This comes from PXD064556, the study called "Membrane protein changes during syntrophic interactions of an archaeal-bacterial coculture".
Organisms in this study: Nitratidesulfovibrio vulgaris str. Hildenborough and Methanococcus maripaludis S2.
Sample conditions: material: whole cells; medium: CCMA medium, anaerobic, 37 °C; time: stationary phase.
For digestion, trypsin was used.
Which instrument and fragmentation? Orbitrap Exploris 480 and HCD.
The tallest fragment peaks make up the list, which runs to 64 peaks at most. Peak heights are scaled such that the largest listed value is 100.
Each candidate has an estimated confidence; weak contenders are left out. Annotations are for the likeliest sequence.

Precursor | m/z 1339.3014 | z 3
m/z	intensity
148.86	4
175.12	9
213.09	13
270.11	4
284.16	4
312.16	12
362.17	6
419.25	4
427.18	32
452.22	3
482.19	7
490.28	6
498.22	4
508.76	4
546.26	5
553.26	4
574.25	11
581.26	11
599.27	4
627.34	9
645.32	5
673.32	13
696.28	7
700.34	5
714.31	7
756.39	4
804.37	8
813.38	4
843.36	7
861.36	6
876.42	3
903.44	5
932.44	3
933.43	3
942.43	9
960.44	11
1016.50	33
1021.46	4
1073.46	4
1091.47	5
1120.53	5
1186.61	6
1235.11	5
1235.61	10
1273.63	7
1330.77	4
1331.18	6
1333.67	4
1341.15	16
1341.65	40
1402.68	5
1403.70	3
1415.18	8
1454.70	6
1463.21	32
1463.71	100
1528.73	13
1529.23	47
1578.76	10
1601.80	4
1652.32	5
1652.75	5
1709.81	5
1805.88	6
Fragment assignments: 175.12: y1; 270.11: b3-18; 312.16: internal PDV; 362.17: internal VDF; 419.25: y3; 427.18: internal PDVD; 482.19: b5-18; 490.28: y4; 508.76: y8(2+); 574.25: internal PDVDF; 581.26: b6-18; 599.27: b6; 627.34: y5; 673.32: internal PDVDFV; 696.28: b7-18; 714.31: b7; 756.39: y6; 843.36: b8-18; 861.36: b8; 903.44: y16(2+); 932.44: a9; 942.43: b9-18; 960.44: b9; 1016.50: y8; 1073.46: b10-18; 1091.47: b10; 1186.61: y10; 1235.11: y23(2+); 1235.61: y23(2+)+i; 1273.63: y11; 1341.15: y25(2+); 1341.65: y25(2+)+i; 1402.68: y12; 1454.70: y27-17(2+); 1463.21: y27(2+); 1463.71: y27(2+)+i; 1528.73: y28(2+); 1529.23: y28(2+)+i; 1601.80: y14; 1805.88: y16
Peptide candidates:
* ESAPDVDFVMPFPDSGVYSAVGFAQESGLPYEHAMIR | 0.99
Calculated mass: 4014.8444 Da; Backbone bonds with an ion: 18 of 36; Protein's organism: Nitratidesulfovibrio vulgaris; Neutral mass: 4014.882 Da